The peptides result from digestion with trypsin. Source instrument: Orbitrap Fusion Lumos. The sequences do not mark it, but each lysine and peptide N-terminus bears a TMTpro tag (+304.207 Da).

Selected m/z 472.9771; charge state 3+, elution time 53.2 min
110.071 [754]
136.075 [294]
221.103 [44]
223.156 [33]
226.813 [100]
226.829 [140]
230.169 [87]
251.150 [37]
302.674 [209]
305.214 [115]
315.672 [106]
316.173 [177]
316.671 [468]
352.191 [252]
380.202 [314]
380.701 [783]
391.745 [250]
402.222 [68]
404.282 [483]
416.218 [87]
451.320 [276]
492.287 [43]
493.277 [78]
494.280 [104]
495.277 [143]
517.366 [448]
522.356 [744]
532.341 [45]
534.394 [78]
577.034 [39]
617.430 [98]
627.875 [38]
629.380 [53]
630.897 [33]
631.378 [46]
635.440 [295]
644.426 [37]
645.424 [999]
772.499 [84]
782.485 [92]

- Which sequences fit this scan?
  VIQHLAK
Probability: 0.99

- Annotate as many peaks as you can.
  645.424 (b3), 110.071 (H immonium), 522.356 (y2), 404.282 (b1), 517.366 (b2), 635.440 (y3), 451.320 (y1), 391.745 (b4^2), 305.214 (intact tag), 617.430 (a3), 782.485 (b4), 772.499 (y4), 251.150 (HL internal), 223.156 (HL-28 internal)

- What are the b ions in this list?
  b1, b2, b3 and b4.

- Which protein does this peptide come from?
  Probable arsenate reductase (Bd0325, Q6MQX7), residues 77 to 83.

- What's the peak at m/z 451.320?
  The ion y1 gives the peak at m/z 451.320; it corresponds to the last residue (K), charge 1+.

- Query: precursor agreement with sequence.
  Calculated m/z 472.9776 implies an error of -1.1 ppm.